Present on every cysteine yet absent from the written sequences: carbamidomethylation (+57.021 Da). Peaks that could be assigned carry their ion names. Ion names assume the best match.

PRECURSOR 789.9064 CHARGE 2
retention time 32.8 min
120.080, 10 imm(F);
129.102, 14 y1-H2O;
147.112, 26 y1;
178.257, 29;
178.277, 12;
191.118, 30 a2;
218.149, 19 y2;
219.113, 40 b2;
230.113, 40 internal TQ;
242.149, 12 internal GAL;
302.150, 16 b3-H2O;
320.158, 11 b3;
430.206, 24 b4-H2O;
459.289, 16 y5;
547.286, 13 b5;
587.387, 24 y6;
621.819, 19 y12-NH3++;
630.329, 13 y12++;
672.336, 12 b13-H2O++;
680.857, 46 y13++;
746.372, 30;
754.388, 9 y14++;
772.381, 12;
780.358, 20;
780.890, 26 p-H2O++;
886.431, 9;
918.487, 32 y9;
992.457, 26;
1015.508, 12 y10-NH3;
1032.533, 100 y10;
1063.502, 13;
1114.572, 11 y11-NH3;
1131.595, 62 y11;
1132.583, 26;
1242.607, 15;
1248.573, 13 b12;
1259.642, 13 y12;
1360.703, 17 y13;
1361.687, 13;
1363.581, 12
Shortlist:
#1 AFTQVNSEDKGALAK [high, 99%]
Calculated monoisotopic mass: 1577.8049 Da; Error: -4.2 ppm; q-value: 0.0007; Precursor neutral mass: 1577.798 Da; Specificity: one end was not made by the enzyme; Stretches of unproven order: S7-D9, G11-A12

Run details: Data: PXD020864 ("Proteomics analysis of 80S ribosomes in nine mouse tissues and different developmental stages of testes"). Organism of origin: Mus musculus. The digest was prepared with trypsin. The instrument was Orbitrap Fusion Lumos, and the fragmentation method was HCD.